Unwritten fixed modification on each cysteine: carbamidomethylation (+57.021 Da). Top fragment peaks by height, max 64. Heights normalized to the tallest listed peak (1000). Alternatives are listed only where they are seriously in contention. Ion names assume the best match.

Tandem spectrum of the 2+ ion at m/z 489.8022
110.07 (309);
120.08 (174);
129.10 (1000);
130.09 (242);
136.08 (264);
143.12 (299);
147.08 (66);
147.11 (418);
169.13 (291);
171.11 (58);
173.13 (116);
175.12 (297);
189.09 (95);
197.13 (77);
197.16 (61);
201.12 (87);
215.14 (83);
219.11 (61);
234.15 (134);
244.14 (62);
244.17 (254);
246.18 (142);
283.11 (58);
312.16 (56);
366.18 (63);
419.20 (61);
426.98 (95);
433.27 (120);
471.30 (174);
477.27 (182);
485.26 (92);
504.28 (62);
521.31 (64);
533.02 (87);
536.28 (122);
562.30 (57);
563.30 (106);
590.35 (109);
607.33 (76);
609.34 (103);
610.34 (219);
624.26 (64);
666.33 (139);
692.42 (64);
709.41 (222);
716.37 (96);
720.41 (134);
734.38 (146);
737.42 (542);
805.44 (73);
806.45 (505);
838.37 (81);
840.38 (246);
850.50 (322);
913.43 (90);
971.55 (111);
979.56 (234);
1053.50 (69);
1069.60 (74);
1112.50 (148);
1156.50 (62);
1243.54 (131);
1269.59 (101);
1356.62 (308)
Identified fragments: y1 +K at 147.11; y2 +S at 234.15; y5 +SGV at 477.27; y6 +I at 590.35; y7 +F at 737.42; y8 +L at 850.50; y1-H2O at 129.10; y1-NH3 at 130.09; Imm-F at 120.08
Peptide: KLFISGVSK [0.99]
Modified residues: none; Elemental formula: C46H79N11O12; Theoretical neutral mass: 977.5910 Da; Bond coverage: 6 of 8; Order not shown by the fragments: S5-V7

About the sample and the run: Digestion enzyme: trypsin. MS instrument: Orbitrap Exploris 480.